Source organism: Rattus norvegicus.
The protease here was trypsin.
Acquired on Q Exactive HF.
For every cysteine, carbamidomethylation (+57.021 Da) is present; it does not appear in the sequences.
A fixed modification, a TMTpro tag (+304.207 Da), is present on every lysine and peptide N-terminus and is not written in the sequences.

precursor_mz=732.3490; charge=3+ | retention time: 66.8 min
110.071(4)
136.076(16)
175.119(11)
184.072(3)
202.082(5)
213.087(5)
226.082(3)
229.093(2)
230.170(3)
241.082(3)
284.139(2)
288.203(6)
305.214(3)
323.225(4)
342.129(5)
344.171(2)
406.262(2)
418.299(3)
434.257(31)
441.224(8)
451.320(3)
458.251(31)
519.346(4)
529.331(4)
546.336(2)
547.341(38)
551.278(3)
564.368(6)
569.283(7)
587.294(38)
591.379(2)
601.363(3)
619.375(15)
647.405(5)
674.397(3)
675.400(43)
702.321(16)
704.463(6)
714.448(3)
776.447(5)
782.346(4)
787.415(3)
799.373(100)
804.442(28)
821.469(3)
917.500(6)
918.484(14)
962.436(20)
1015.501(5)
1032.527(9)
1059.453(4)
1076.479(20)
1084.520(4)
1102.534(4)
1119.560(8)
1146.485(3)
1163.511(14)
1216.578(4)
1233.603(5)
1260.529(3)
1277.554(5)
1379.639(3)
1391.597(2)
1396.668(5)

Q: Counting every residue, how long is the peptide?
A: 15 residues long.

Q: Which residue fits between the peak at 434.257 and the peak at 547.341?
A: The interval measures 113.084 and matches leucine or isoleucine (L/I), residue mass 113.084.

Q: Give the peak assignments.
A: 175.119 y1, 458.251 y3, 587.294 y4, 702.321 y5, 799.373 y6, 962.436 y7, 1076.479 y8, 1163.511 y9, 1277.554 y10, 1391.597 y11, 434.257 b1, 547.341 b2, 675.400 b3, 804.442 b4, 918.484 b5, 1032.527 b6, 1119.560 b7, 1233.603 b8, 1396.668 b9, 344.171 y2-17, 441.224 y3-17, 569.283 y4-18, 782.346 y6-17, 1059.453 y8-17, 1146.485 y9-17, 1260.529 y10-17, 529.331 b2-18, 787.415 b4-17, 1015.501 b6-17, 1102.534 b7-17, 1216.578 b8-17, 1379.639 b9-17, 406.262 a1, 519.346 a2, 647.405 a3, 776.447 a4, 184.072 int. NS-18, 202.082 int. NS, 213.087 int. PD, 229.093 int. NN, 284.139 int. PW, 342.129 int. PDE, 136.076 imm. Y, 305.214 tag ion

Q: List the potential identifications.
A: ELQENNSNYPDEPWR
Probability correct: 0.99

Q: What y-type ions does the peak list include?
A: y1, y3, y4, y5, y6, y7, y8, y9, y10 and y11.

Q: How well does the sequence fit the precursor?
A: m/z (calc) = 732.3490; error = 0.0 ppm.

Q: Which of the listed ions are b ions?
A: b1, b2, b3, b4, b5, b6, b7, b8 and b9.

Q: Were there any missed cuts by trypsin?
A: It has none.